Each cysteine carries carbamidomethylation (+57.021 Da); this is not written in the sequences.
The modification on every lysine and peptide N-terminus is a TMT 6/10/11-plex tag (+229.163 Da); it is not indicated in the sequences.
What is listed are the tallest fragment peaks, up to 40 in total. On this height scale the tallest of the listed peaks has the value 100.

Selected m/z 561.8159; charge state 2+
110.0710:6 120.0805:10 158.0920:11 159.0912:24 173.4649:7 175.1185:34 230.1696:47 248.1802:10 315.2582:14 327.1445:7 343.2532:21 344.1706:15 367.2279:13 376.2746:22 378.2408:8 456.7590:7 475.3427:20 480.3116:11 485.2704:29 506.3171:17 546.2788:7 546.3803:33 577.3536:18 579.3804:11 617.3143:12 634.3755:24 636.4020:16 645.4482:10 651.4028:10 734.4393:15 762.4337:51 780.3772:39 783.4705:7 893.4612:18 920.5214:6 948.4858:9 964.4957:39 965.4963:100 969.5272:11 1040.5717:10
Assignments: y1 = 175.1185 | y4 = 546.2788 | y5 = 617.3143 | y6 = 780.3772 | b1 = 343.2532 | b2 = 506.3171 | b3 = 577.3536 | b4 = 634.3755 | b5 = 762.4337 | y1-NH3 = 158.0920 | y2-NH3 = 344.1706 | a1 = 315.2582 | a5 = 734.4393 | W immonium = 159.0912 | intact tag = 230.1696
Peptide candidates:
  LYAGQWR - confident
Modified residues: only the fixed ones
Molecular formula: C50[13C]4H80N13[15N]O12
Calculated monoisotopic mass: 1121.6185 Da
Bond coverage: 6 of 6
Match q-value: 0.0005
From protein: Gylcosyl hydrolase 115 C-terminal domain-containing protein (CTHT_0018210, G0S2R7)
Position in protein: 637-643
Taxon: Chaetomium thermophilum
Observed mass: 1121.617 Da

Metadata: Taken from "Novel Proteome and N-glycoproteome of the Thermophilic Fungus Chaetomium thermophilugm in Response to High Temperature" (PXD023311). The sample derives from Thermochaetoides thermophila. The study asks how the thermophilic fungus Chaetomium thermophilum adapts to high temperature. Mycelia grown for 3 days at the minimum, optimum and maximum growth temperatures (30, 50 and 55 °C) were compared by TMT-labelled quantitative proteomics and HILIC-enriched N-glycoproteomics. Recorded for this sample: strain: CGMCC 3.17990; material: mycelium; medium: CCM medium; time: 3 days growth; temperature: 30, 50 and 55 °C mixed in one TMT set; fraction: 14. Proteolysis: trypsin. MS/MS on Q Exactive Plus, fragmentation by HCD.